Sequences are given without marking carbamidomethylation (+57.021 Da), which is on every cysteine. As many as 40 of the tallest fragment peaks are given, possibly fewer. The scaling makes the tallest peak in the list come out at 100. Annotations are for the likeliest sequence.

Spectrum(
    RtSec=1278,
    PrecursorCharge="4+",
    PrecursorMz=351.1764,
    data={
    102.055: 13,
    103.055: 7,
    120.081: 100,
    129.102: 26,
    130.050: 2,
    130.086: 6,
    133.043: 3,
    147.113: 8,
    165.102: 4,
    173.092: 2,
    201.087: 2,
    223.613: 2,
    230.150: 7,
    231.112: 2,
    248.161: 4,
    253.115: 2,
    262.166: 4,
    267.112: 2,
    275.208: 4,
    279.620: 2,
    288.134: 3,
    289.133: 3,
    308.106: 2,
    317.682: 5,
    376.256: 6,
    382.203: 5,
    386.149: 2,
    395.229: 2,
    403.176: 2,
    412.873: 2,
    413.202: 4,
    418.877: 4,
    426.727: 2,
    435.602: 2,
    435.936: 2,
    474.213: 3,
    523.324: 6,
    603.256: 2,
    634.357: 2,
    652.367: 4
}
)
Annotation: 102.06 = imm E | 120.08 = imm F | 129.10 = y1-H2O | 130.09 = y1-NH3 | 133.04 = imm C(cam) | 147.11 = y1 | 173.09 = internal AE-CO | 201.09 = internal AE | 230.15 = internal TK | 262.17 = y4^2+ | 267.11 = b4-NH3^2+ | 275.21 = y2 | 289.13 = internal CK | 308.11 = b2 | 317.68 = y5-H2O^2+ | 376.26 = y3 | 382.20 = y6-H2O^2+ | 403.18 = internal CKN | 418.88 = y10^3+ | 426.73 = y7^2+ | 474.21 = internal CKNA | 523.32 = y4 | 634.36 = y5-H2O | 652.37 = y5
Top candidate: FCKNAEEFTKK (prob. 0.99)
Formula: C62H96N16O19S
Intensity explained: 84%
Bonds covered: 8 of 10

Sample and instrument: Sample source (organism): Homo sapiens. The proteins had been digested by trypsin. Fragmented using HCD.